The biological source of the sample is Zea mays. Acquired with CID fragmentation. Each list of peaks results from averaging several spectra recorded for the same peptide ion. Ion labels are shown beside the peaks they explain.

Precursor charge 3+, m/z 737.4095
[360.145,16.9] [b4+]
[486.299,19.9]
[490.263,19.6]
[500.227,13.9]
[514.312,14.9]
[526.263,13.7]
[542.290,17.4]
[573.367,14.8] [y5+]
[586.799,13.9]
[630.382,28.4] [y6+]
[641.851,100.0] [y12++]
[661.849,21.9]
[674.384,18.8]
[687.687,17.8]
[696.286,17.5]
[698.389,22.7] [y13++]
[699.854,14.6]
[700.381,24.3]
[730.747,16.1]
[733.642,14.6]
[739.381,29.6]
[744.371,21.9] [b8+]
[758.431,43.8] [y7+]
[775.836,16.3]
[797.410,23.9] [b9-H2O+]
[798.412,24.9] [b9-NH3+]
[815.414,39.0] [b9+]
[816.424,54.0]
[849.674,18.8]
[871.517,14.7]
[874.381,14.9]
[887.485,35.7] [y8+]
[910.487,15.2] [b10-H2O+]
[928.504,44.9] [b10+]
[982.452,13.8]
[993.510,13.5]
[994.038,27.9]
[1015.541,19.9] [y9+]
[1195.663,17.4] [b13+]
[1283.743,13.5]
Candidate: SQGSILSAALPGLQEQGLALTR
Assignment confidence: 90%
Other possibilities: none found
Elemental formula: C95H164N28O32
Calculated mass: 2209.2066 Da
Matched intensity: 50%
Cleavages seen: 9 of 21
Residues the ladder does not order: S1-S4, I5-A8, P11-L13, L18-R22